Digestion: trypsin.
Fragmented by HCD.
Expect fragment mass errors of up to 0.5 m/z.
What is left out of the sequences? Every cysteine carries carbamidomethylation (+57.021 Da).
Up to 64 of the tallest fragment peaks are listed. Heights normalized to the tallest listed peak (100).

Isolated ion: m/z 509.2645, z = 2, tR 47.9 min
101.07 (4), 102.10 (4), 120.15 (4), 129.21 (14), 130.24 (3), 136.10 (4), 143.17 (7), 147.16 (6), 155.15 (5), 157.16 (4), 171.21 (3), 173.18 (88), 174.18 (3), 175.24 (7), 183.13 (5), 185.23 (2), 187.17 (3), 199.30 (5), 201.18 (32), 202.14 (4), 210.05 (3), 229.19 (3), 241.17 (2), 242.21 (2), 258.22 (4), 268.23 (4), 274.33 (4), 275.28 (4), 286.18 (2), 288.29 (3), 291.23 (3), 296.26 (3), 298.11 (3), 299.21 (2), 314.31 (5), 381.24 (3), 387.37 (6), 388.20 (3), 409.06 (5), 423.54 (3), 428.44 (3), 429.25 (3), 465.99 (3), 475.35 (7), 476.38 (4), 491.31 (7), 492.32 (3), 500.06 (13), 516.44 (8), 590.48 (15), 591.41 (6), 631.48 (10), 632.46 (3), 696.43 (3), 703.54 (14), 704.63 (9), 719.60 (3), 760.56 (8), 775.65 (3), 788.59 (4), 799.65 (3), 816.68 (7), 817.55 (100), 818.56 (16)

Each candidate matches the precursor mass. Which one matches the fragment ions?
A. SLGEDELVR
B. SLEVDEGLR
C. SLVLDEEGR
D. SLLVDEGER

Option A: SLGEDELVR. b and y ions matched: 11 for A, 7 for B, 5 for C and 7 for D.

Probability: 99%
Annotation: {"175.24": "y(1)", "274.33": "y(2)", "516.44": "y(4)", "631.48": "y(5)", "760.56": "y(6)", "817.55": "y(7)", "201.18": "b(2)", "258.22": "b(3)", "173.18": "a(2)", "500.06": "precursor-H2O++", "632.46": "y(5) iso1", "818.56": "y(7) iso1"}